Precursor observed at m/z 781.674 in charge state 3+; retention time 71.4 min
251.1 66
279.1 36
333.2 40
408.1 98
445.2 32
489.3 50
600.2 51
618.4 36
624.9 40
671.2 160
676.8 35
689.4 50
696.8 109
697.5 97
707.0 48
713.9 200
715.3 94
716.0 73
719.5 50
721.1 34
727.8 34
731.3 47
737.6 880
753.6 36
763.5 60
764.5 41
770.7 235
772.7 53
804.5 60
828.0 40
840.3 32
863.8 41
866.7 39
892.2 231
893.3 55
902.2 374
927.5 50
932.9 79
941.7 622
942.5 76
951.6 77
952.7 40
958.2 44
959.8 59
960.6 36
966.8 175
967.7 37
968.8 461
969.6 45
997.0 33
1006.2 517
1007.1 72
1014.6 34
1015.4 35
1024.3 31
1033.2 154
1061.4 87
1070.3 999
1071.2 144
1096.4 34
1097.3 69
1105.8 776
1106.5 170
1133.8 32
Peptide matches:
- DYEPLYHPDYVFDQVEQAD	confident, 99%
Mods: none | Chemical formula: C107H143N23O37 | Monoisotopic mass: 2342.0015 Da | Cleavages seen: 12 of 18 | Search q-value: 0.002 | Order taken from the database: D1-Y2, P4-L5, Y6-P8, D9-V11
Fragment assignments:
mz,ion
1070.3,b17++
1105.8,b18++
941.7,b15++
1006.2,b16++
968.8,y16++
770.7,b12++
892.2,b14++
671.2,y6-H2O
1033.2,y17++
696.8,b11++
408.1,b3
1061.4,b17-H2O++ or b17-NH3++
251.1,a2
804.5,y7
600.2,b5-H2O
689.4,y6
828.0,b13++
333.2,y3
279.1,b2
618.4,b5
1015.4,b8
445.2,y4-NH3

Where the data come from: Experimental condition: run type: fraction series; organism: Methanosaeta and Candidatus Velamenicoccus archaeovorus (enrichment culture); material: cells; medium: methanogenic medium with limonene as carbon source; fraction: gel slice 10. Peptides were generated by digestion with trypsin. Instrument: LTQ Orbitrap Velos; fragmentation: CID. Low-resolution MS/MS; allow 0.5 m/z on fragment masses.